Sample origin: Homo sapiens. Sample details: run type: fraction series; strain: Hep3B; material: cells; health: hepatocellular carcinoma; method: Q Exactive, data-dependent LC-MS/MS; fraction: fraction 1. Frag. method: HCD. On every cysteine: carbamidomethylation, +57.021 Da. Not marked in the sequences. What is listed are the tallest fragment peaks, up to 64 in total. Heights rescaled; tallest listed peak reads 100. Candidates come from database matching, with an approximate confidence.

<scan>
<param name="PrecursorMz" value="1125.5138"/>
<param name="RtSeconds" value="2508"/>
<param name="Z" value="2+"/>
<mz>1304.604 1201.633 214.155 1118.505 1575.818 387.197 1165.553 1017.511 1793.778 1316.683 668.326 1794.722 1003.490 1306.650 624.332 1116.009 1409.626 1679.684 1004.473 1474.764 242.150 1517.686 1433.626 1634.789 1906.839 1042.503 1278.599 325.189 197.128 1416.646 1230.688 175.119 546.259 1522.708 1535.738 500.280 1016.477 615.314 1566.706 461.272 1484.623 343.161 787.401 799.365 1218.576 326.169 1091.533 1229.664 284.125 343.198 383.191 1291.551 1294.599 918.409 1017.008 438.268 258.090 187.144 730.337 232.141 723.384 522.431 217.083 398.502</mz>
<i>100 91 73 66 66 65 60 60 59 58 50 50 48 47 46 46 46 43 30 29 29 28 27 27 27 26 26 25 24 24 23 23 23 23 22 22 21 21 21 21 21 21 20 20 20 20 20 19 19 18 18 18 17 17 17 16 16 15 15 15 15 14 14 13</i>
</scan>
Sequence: QITLNDMESVDSEYYNSLK isolated at M+1 65%; alternatively QITLN(+0.98)DMESVDSEYYNSLK 25%
Either deamidation, or the instrument picked a heavier isotope.
Species: Homo sapiens
Assigned peaks for the leading candidate: 214.155 a2, 242.150 b2, 325.189 b3-H2O, 326.169 b3-NH3, 343.161 internal-LND, 343.198 b3, 438.268 b4-H2O, 461.272 y4, 624.332 y5, 668.326 b6-NH3, 787.401 y6, 799.365 b7-NH3, 1003.490 y8, 1116.009 precursor-H2O(2+), 1118.505 y9, 1304.604 y11, 1433.626 y12, 1793.778 y15, 1906.839 y16